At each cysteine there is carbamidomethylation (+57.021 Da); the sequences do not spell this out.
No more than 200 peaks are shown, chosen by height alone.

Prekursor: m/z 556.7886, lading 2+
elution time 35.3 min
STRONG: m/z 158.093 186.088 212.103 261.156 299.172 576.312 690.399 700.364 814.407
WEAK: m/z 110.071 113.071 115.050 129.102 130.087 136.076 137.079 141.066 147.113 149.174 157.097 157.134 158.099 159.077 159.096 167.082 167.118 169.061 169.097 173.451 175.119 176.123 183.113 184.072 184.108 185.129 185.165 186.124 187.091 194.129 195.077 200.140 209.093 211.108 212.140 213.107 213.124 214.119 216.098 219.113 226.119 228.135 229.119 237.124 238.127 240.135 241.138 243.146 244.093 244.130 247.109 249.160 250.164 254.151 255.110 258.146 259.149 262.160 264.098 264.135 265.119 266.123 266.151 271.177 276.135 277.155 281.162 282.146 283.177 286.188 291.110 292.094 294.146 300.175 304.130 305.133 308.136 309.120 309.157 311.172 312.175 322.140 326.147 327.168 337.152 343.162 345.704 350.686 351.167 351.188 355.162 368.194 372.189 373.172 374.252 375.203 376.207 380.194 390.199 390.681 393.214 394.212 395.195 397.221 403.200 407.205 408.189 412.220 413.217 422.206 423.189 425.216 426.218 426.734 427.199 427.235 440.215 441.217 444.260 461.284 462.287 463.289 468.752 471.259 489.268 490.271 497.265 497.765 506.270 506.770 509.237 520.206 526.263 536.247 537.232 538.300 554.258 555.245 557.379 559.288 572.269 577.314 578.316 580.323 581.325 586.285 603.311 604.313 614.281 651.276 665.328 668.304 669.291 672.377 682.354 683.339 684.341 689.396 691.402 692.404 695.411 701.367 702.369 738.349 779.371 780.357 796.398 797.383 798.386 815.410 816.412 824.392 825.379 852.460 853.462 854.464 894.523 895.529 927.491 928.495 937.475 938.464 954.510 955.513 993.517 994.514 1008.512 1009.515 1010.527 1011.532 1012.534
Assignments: 129.102 y1-H2O, 130.087 y1-NH3, 147.113 y1, 157.134 int. AI-CO, 158.093 a2, 159.096 a2 iso1, 169.061 b2-NH3, 184.108 int. NP-CO, 185.129 int. AI, 186.088 b2, 186.124 int. NV-CO, 187.091 b2 iso1, 200.140 int. IN-CO, 211.108 int. VE-H2O, 212.103 int. NP, 213.107 int. NP iso1, 214.119 int. NV, 216.098 int. EN-CO, 228.135 int. IN, 229.119 int. VE, 243.146 y2-H2O, 244.093 int. EN, 244.130 y2-NH3, 261.156 y2, 262.160 y2 iso1, 271.177 a3, 281.162 b3-H2O, 282.146 b3-NH3, 299.172 b3, 300.175 b3 iso1, 311.172 int. PNV, 312.175 int. PNV iso1, 326.147 int. NPN, 343.162 int. NVE, 350.686 y6(2+), 351.188 y6(2+) iso1, 372.189 y3-H2O, 373.172 y3-NH3, 390.199 y3, 413.217 b4, 425.216 int. NPNV, 426.218 int. NPNV iso1, 440.215 int. PNVE, 441.217 int. PNVE iso1, 471.259 y4-H2O, 489.268 y4, 490.271 y4 iso1, 554.258 int. PNVEN, 586.285 y5-NH3, 603.311 y5, 604.313 y5 iso1, 682.354 y6-H2O, 683.339 y6-NH3, 684.341 y6-NH3 iso1, 700.364 y6, 701.367 y6 iso1, 702.369 y6 iso2, 796.398 y7-H2O, 797.383 y7-NH3, 798.386 y7-NH3 iso1, 814.407 y7, 815.410 y7 iso1, 816.412 y7 iso2, 927.491 y8, 928.495 y8 iso1
Best hit: NAINPNVENK (prob. 0.99)
Mods: none | Elemental formula: C46H77N15O17 | Monoisotopic mass: 1111.5622 Da | Explained intensity: 56% | Species: Fusobacterium nucleatum
Likely also present: VGTYIDSAKR [z=2] - 157.097 b2, 175.119 y1, 258.146 b3, 374.252 y3, 461.284 y4, 576.312 y5, 689.396 y6, 852.460 y7, 1010.527 y9

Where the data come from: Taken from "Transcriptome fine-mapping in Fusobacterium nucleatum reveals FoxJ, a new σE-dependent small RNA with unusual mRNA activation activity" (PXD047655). The sample was obtained from Fusobacterium nucleatum subsp. nucleatum ATCC 23726. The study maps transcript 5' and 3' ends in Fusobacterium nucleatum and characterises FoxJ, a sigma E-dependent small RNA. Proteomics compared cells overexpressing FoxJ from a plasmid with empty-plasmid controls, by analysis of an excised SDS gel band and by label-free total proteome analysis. The proteins had been digested by trypsin. Precursors were fragmented using HCD; instrument: Orbitrap Fusion.